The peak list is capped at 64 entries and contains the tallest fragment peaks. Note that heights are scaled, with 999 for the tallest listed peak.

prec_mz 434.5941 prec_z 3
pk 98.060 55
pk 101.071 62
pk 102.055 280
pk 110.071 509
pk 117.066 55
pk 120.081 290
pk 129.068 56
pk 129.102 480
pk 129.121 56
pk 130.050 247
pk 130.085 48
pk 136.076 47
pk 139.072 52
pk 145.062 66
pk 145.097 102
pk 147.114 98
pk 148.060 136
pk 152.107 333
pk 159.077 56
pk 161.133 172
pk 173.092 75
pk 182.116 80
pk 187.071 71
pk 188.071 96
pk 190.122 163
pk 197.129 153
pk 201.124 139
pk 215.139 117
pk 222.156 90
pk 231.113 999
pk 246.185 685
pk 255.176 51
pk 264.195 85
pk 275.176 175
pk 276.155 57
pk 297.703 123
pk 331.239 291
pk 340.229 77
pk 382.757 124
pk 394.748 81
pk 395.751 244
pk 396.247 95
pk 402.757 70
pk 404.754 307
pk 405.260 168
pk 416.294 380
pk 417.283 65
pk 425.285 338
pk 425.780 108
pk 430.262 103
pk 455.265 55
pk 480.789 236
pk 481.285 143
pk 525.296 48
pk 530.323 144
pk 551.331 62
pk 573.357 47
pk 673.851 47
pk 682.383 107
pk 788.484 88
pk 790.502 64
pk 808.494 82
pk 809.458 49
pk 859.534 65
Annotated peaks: 147.114 [y1] | 276.155 [y2] | 573.357 [y5] | 788.484 [y7] | 394.748 [y7++] | 859.534 [y8] | 430.262 [y8++] | 480.789 [y9++] | 530.323 [y10++] | 129.102 [y1-H2O] | 130.085 [y1-NH3] | 102.055 [a1] | 215.139 [a2]
Match: ELVTASKAIIEK (prob. 90%)
Modifications: none | Precursor mass error: +0.2 ppm | Backbone bonds with an ion: 7 of 11 | Protein: Alpha-adducin (ADD1, P35611) | Protein's organism: Homo sapiens

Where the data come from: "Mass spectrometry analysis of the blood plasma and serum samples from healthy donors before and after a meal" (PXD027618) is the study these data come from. Species: Homo sapiens. Conditions of this sample: material: blood serum; clinical group: healthy; extract: endogenous peptides (below 10 kDa ultrafiltrate, C18 desalted). Peptides analyzed as is, no protease digest. The instrument used was Q Exactive HF.